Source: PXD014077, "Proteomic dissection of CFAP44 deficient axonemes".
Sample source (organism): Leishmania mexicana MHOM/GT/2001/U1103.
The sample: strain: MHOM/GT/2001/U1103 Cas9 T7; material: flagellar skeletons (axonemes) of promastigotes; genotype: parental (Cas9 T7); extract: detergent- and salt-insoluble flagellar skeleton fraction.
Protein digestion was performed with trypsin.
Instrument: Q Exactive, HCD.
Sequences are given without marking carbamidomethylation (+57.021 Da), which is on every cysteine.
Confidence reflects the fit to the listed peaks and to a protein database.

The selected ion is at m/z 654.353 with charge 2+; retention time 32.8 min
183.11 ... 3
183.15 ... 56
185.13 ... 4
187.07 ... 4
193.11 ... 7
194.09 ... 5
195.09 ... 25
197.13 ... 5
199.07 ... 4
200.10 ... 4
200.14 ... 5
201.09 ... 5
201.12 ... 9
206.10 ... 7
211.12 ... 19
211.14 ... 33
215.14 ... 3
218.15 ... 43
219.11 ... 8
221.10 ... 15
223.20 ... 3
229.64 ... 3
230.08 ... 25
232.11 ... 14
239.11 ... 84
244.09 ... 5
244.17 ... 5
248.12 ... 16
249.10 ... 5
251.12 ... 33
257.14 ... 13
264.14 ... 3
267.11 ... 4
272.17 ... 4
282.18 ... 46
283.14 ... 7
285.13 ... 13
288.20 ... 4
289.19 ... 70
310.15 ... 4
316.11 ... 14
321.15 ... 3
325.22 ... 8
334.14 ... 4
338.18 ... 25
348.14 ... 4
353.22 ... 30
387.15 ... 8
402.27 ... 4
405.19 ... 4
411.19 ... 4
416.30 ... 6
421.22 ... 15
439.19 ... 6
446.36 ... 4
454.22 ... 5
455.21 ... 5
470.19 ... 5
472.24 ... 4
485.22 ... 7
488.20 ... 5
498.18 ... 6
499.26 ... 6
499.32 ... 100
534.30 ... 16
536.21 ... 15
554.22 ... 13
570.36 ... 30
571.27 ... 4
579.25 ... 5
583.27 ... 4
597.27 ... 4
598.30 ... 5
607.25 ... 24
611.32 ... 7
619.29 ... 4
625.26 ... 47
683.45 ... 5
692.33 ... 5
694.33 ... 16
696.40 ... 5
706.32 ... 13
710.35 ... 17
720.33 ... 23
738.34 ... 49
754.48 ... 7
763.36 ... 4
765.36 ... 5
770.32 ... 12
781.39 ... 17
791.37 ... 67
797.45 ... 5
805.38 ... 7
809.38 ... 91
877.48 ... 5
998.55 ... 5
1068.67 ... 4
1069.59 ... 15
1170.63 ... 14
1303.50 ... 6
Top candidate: HTAEDALAPIAAK (99%)
Mods: none
Elemental formula: C57H94N16O19
Calculated monoisotopic mass: 1306.6881 Da
Bonds covered: 11 of 12
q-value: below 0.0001
Source protein: Transmembrane protein (LMXM_23_0500, E9AW53)
Location: 52-64
Taxon: Leishmania mexicana
Labelled peaks:
| m/z | ion |
|---|---|
| 218.15 | y2 |
| 289.19 | y3 |
| 402.27 | y4 |
| 499.32 | y5 |
| 570.36 | y6 |
| 683.45 | y7 |
| 754.48 | y8 |
| 998.55 | y10 |
| 1069.59 | y11 |
| 1170.63 | y12 |
| 239.11 | b2 |
| 310.15 | b3 |
| 439.19 | b4 |
| 554.22 | b5 |
| 625.26 | b6 |
| 738.34 | b7 |
| 809.38 | b8 |
| 405.19 | b8 2+ |
| 200.14 | y2-H2O |
| 201.12 | y2-NH3 |
| 221.10 | b2-H2O |
| 536.21 | b5-H2O |
| 607.25 | b6-H2O |
| 720.33 | b7-H2O |
| 791.37 | b8-H2O |
| 211.12 | a2 |
| 710.35 | a7 |
| 781.39 | a8 |
| 183.15 | int PI-CO |
| 185.13 | int AL |
| 187.07 | int DA |
| 201.09 | int AE |
| 211.14 | int PI |
| 282.18 | int LAP |
| 316.11 | int AED |
| 353.22 | int ALAP |
| 387.15 | int AEDA |